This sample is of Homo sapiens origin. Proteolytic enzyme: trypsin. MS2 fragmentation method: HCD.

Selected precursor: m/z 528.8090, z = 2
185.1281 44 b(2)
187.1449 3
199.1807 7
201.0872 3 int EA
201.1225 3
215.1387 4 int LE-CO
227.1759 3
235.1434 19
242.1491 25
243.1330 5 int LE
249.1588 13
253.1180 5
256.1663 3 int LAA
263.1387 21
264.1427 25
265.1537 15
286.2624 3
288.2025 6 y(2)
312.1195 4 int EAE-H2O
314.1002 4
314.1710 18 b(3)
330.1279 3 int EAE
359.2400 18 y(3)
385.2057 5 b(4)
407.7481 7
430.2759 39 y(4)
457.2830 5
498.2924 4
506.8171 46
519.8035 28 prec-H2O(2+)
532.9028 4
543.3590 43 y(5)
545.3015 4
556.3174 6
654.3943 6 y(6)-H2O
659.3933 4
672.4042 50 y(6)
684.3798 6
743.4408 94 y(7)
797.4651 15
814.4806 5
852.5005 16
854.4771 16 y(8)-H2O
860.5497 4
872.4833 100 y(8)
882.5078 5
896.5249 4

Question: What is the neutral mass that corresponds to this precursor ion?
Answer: 1055.603 Da, which is the difference m/z − 1.00728 multiplied by 2.

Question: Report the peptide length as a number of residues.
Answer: The peptide has 10 residues.

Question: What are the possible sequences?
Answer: ALEAELAALR - 90%